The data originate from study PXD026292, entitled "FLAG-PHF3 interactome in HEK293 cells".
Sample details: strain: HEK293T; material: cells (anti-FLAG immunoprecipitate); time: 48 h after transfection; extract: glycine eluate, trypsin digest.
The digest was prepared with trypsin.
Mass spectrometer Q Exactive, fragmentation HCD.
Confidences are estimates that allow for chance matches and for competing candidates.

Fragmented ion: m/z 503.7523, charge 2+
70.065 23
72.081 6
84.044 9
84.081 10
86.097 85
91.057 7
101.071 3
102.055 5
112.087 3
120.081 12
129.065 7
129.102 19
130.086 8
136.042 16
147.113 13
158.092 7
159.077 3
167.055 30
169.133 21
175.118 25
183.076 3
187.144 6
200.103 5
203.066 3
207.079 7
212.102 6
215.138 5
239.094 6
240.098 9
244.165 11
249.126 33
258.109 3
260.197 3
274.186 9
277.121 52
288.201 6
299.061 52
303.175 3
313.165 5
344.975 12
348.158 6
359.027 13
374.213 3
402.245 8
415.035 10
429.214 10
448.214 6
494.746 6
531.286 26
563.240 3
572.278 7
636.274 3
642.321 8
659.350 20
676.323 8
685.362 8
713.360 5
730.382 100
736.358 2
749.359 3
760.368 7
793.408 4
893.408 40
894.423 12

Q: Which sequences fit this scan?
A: LM(diox)AQEQVR
How sure: highly likely, 90%

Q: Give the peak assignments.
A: 175.118: y1 | 274.186: y2 | 402.245: y3 | 531.286: y4 | 659.350: y5 | 730.382: y6 | 893.408: y7 | 277.121: b2 | 348.158: b3 | 158.092: y1-NH3 | 642.321: y5-NH3 | 713.360: y6-NH3 | 249.126: a2 | 494.746: p-H2O++ | 200.103: internal AQ | 240.098: internal QE-H2O | 258.109: internal QE | 72.081: immonium V | 84.044: immonium E-H2O | 86.097: immonium L/I | 101.071: immonium Q | 102.055: immonium E | 112.087: immonium R-NH3

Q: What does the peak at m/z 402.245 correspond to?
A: m/z: 402.245 | Ion: y3 | Description: the last 3 residues (QVR), charge 1+

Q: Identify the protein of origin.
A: PHD finger protein 3 (PHF3, Q92576), residues 132 to 139.

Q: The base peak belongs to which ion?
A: The annotation at m/z 730.382 is y6, which stands for the last 6 residues (AQEQVR), charge 1+.

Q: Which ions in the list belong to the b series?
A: b2 and b3.